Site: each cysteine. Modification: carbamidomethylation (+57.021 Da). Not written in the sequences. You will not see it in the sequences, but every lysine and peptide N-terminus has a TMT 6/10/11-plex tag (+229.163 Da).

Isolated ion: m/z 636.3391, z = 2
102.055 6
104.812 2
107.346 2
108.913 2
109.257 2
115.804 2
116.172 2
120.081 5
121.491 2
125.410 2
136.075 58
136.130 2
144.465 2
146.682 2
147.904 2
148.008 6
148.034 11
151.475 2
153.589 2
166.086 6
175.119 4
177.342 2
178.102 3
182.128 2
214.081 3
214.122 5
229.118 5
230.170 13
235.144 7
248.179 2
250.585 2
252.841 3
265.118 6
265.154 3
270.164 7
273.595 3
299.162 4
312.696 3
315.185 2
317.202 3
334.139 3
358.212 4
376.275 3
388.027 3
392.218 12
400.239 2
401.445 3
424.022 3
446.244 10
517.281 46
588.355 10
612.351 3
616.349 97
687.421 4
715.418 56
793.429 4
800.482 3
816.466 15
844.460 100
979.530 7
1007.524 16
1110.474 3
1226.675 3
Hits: {"SEAVVEYVF": 0.99}
Modified residues: only the fixed ones
Calculated mass: 1270.6648 Da
Share of listed intensity explained: 76%
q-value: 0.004
Peptide ends: one end was not made by the enzyme
Order not shown by the fragments: none
Annotated peaks:
166.086  y1
265.154  y2
317.202  b1
446.244  b2
517.281  b3
616.349  b4
715.418  b5
844.460  b6
1007.524  b7
588.355  a4
687.421  a5
816.466  a6
979.530  a7
229.118  int. VE
102.055  Imm-E
120.081  Imm-F
136.075  Imm-Y
230.170  intact tag

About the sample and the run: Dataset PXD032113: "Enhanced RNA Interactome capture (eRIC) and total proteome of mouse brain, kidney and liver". The biological source of the sample is Mus musculus. Organ cryosections UV-crosslinked (254 nm) or not, lysed, poly(A) RNPs captured on LNA2.T beads and RNase-eluted; SP3 digestion, TMT10plex labelling, high-pH fractionation; nano-LC C18 on Orbitrap Fusion Lumos, positive DDA. Recorded for this sample: strain: C57BL/6J; genotype: wild type. Digestion was done with trypsin. Run on Orbitrap Fusion Lumos.